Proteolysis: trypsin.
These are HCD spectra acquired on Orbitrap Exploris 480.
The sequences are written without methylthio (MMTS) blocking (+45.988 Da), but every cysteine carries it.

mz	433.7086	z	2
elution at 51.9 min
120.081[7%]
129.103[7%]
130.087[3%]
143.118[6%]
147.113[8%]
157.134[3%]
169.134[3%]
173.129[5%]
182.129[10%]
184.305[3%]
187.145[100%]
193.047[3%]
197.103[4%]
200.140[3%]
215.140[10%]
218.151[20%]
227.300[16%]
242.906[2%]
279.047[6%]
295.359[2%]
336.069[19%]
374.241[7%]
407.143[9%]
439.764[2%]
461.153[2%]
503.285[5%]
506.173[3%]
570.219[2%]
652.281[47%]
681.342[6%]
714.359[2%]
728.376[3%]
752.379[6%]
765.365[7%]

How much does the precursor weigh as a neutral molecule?
M = (m/z − 1.00728) × 2 = 865.403 Da.

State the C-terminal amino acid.
K, lysine.

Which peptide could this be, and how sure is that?
TLCEGVAK
Certainty: high
Could also be: none

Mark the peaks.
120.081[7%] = ?
129.103[7%] = y1-H2O
130.087[3%] = y1-NH3
143.118[6%] = ?
147.113[8%] = y1
157.134[3%] = ?
169.134[3%] = ?
173.129[5%] = ?
182.129[10%] = ?
184.305[3%] = ?
187.145[100%] = a2
193.047[3%] = ?
197.103[4%] = ?
200.140[3%] = y2-H2O
215.140[10%] = b2
218.151[20%] = y2
227.300[16%] = ?
242.906[2%] = ?
279.047[6%] = int. CE
295.359[2%] = ?
336.069[19%] = int. CEG
374.241[7%] = y4
407.143[9%] = ?
439.764[2%] = ?
461.153[2%] = ?
503.285[5%] = y5
506.173[3%] = ?
570.219[2%] = ?
652.281[47%] = y6
681.342[6%] = ?
714.359[2%] = ?
728.376[3%] = ?
752.379[6%] = ?
765.365[7%] = y7

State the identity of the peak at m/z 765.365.
m/z 765.365: y7, the last 7 residues (LCEGVAK), charge 1+.

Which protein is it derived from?
Malate dehydrogenase 2, peroxisomal (PMDH2, Q9ZP05), residues 141 to 148 (not unique: other genes encoding it, 1).

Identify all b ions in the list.
b2.

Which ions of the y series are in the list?
y1, y2, y4, y5, y6 and y7.